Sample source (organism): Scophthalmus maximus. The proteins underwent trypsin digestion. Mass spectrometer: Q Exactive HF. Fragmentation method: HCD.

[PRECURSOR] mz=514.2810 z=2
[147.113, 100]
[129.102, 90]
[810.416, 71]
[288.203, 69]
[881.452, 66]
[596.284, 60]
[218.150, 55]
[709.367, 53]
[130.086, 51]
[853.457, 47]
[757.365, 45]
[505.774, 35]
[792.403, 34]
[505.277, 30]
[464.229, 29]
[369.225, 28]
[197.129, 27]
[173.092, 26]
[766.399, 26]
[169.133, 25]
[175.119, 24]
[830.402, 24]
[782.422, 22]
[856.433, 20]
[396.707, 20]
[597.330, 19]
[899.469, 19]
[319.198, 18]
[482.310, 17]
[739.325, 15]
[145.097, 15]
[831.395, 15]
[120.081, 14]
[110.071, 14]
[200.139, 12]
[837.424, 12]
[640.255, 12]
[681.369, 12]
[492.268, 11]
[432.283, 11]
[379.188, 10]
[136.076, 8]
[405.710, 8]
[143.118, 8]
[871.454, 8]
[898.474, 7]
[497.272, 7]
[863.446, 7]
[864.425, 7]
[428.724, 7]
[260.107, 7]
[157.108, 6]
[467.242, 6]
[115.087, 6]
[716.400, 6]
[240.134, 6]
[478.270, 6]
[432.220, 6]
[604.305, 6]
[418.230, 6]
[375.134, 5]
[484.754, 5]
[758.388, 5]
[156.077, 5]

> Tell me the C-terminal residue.
K = lysine.

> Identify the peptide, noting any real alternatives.
RFYELTAK [almost certain]

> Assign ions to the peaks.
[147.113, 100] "y1"
[129.102, 90] "y1-H2O"
[810.416, 71] "b6"
[288.203, 69] "unknown"
[881.452, 66] "b7"
[596.284, 60] "b4"
[218.150, 55] "y2"
[709.367, 53] "b5"
[130.086, 51] "y1-NH3"
[853.457, 47] "a7"
[757.365, 45] "unknown"
[505.774, 35] "parent-NH3++"
[792.403, 34] "b6-H2O"
[505.277, 30] "parent-H2O++"
[464.229, 29] "unknown"
[369.225, 28] "unknown"
[197.129, 27] "unknown"
[173.092, 26] "unknown"
[766.399, 26] "unknown"
[169.133, 25] "unknown"
[175.119, 24] "unknown"
[830.402, 24] "unknown"
[782.422, 22] "a6"
[856.433, 20] "unknown"
[396.707, 20] "b6-H2O++"
[597.330, 19] "unknown"
[899.469, 19] "unknown"
[319.198, 18] "y3"
[482.310, 17] "unknown"
[739.325, 15] "unknown"
[145.097, 15] "unknown"
[831.395, 15] "unknown"
[120.081, 14] "imm(F)"
[110.071, 14] "unknown"
[200.139, 12] "y2-H2O"
[837.424, 12] "unknown"
[640.255, 12] "unknown"
[681.369, 12] "a5"
[492.268, 11] "unknown"
[432.283, 11] "y4"
[379.188, 10] "unknown"
[136.076, 8] "imm(Y)"
[405.710, 8] "b6++"
[143.118, 8] "unknown"
[871.454, 8] "y7"
[898.474, 7] "unknown"
[497.272, 7] "unknown"
[863.446, 7] "b7-H2O"
[864.425, 7] "b7-NH3"
[428.724, 7] "unknown"
[260.107, 7] "unknown"
[157.108, 6] "unknown"
[467.242, 6] "b3"
[115.087, 6] "unknown"
[716.400, 6] "unknown"
[240.134, 6] "unknown"
[478.270, 6] "unknown"
[432.220, 6] "b7-H2O++"
[604.305, 6] "unknown"
[418.230, 6] "unknown"
[375.134, 5] "unknown"
[484.754, 5] "unknown"
[758.388, 5] "unknown"
[156.077, 5] "unknown"
Likely also present: TAVC(+57.02)DIPPR (2+, m/z 514.76): 173.092 b2; 175.119 y1; 369.225 y3; 482.310 y4; 757.365 y6; 856.433 y7